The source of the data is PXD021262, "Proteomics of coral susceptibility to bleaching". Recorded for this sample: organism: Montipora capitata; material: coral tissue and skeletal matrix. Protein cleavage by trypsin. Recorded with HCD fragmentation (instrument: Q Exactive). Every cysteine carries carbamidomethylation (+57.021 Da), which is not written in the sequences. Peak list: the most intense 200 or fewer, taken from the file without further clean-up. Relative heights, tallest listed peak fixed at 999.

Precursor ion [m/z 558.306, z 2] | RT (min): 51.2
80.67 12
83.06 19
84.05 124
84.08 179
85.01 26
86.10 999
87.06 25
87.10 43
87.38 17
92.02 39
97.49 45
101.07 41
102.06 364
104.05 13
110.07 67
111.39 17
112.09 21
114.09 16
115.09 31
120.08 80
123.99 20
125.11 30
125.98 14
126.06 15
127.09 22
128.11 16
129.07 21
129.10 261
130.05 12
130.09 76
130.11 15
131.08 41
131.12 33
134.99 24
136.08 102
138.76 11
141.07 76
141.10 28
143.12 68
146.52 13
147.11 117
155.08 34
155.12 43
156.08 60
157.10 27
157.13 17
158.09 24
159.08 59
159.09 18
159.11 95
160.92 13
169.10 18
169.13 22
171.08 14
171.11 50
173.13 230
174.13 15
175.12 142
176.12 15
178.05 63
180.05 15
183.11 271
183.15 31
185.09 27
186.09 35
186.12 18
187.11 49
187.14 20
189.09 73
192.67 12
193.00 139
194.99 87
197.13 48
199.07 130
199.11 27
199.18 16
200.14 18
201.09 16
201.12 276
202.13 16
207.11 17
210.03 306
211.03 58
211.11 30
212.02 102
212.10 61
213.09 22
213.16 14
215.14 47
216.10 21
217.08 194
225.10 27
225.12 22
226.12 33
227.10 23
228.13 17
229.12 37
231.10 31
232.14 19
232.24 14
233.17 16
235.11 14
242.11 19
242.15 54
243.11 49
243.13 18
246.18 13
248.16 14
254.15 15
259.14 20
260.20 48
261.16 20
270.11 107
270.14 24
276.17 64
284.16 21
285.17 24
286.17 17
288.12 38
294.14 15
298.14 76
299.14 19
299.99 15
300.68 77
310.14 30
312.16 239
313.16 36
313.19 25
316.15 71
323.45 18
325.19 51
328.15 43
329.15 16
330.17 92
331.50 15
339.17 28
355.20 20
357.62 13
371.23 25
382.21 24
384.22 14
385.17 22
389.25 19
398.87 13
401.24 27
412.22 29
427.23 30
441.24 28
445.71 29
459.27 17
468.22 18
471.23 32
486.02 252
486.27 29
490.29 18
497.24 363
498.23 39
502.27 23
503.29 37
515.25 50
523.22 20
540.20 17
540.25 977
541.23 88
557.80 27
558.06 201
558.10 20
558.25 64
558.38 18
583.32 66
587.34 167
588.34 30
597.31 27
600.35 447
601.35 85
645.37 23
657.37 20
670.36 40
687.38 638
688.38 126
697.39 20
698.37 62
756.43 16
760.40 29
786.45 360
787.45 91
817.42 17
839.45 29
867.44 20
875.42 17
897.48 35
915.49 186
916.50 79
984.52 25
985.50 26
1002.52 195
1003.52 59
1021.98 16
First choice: LSEVSPNLTR
Probability correct: 0.99
PTMs: none
Share of listed intensity explained: 50%
Backbone bonds with an ion: 9 of 9
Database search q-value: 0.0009
Measured neutral mass: 1114.597 Da
Residues whose order the peaks leave open: none
Assigned peaks:
84.05 Imm-E-H2O
86.10 Imm-L/I
87.06 Imm-N
87.10 Imm-L/I isotope
102.06 Imm-E
112.09 Imm-R-NH3
157.10 internal-SP-CO
158.09 y1-NH3
159.11 internal-VS-CO
169.10 internal-VS-H2O
173.13 a2
174.13 a2 isotope
175.12 y1
176.12 y1 isotope
183.11 b2-H2O
185.09 internal-SP
187.11 internal-VS
187.14 internal-LT-CO
189.09 internal-SE-CO
197.13 internal-LT-H2O
199.07 internal-SE-H2O
200.14 internal-NL-CO
201.12 b2
202.13 b2 isotope
211.11 internal-EV-H2O
212.10 internal-PN
215.14 internal-LT
217.08 internal-SE
228.13 internal-NL
229.12 internal-EV
259.14 y2-NH3
276.17 y2
284.16 internal-VSP
298.14 internal-SEV-H2O
299.14 internal-SPN
300.68 y5^2+
312.16 b3-H2O
313.16 b3-H2O isotope
316.15 internal-SEV
325.19 internal-PNL
330.17 b3
389.25 y3
412.22 internal-SPNL
486.27 y4-NH3
503.29 y4
583.32 y5-NH3
600.35 y5
601.35 y5 isotope
670.36 y6-NH3
687.38 y6
688.38 y6 isotope
786.45 y7
787.45 y7 isotope
897.48 y8-H2O
915.49 y8
916.50 y8 isotope
984.52 y9-H2O
985.50 y9-NH3
1002.52 y9
1003.52 y9 isotope